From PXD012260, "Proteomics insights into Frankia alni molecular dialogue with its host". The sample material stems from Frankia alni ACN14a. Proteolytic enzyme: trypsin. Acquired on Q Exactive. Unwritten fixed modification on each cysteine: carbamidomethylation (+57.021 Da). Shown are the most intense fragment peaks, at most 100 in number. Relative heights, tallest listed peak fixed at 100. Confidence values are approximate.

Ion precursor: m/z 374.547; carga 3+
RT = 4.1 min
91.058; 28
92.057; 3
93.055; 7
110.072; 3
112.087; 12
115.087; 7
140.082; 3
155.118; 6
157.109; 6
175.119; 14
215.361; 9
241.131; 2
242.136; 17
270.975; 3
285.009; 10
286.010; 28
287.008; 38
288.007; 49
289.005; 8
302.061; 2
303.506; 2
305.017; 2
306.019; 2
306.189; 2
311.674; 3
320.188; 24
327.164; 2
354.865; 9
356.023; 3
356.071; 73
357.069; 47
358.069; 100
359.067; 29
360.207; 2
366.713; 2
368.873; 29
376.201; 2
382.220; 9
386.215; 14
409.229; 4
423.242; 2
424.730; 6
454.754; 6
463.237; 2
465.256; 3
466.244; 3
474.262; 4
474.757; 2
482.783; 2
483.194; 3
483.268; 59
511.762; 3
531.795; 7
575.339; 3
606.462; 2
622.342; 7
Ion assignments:
175.119 → y1 +R
386.215 → y4 +PGG
454.754 → y9++
303.506 → y9+++
382.220 → b4
483.268 → b5 +T
242.136 → b5++
320.188 → b6++ +R
474.262 → b10++
157.109 → y1-H2O
474.757 → y10-NH3++
465.256 → b5-H2O
466.244 → b5-NH3
622.342 → b6-NH3
311.674 → b6-NH3++
368.873 → p-NH3+++
327.164 → GPAT internal
112.087 → imm(R-NH3)
Candidate: RGPATRPPGGR, 0.99
Molecular formula: C46H80N20O13
Theoretical neutral mass: 1120.6214 Da
Explained intensity: 30%
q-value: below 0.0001
Source protein: Polyphosphate glucokinase (Polyphosphate-glucose phosphotransferase) (ppgK, Q0RE01)
Location: 277-287
Measured neutral mass: 1120.619 Da
Stretches of unproven order: R1-G2, P3-A4, P8-G10